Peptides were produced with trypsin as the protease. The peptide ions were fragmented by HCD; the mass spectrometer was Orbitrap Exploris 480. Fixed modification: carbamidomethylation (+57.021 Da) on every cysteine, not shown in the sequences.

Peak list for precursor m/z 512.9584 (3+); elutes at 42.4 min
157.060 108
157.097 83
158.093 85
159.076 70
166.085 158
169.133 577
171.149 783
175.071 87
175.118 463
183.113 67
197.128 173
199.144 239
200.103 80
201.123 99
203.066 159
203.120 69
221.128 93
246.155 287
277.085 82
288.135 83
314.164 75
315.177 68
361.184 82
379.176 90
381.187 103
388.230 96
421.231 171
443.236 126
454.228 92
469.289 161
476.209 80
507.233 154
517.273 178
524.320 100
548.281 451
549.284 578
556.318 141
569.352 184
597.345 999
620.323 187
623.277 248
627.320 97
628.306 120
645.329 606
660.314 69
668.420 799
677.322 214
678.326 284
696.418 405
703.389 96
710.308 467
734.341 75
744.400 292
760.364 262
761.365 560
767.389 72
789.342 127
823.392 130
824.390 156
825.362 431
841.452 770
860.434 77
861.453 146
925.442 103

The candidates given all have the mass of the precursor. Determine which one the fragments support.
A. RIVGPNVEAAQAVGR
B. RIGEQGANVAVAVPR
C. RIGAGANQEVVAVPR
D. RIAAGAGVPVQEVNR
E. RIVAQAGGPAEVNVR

D; RIAAGAGVPVQEVNR. The counts of b and y ions that match are 1 for A, 1 for B, 1 for C, 10 for D and 6 for E.

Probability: 99%
Peak annotations: 597.345 -> b7+ | 668.420 -> a8+ | 841.452 -> y7+ | 645.329 -> y5+ | 175.118 -> y1+ | 696.418 -> b8+ | 744.400 -> y6+ | 569.352 -> a7+ | 517.273 -> y4+ | 421.231 -> y7++ | 469.289 -> b5+ | 628.306 -> y5-NH3+ | 627.320 -> y5-H2O+ | 388.230 -> y3+ | 454.228 -> int PVQE | 158.093 -> y1-NH3+ | 200.103 -> int AAG | 314.164 -> y5-H2O++
Probably mixed in: VGTFIQGM[+15.9949]R [z=2] - 157.097 -> b2+ | 379.176 -> y3+ | 507.233 -> y4+ | 620.323 -> y5+ | 767.389 -> y6+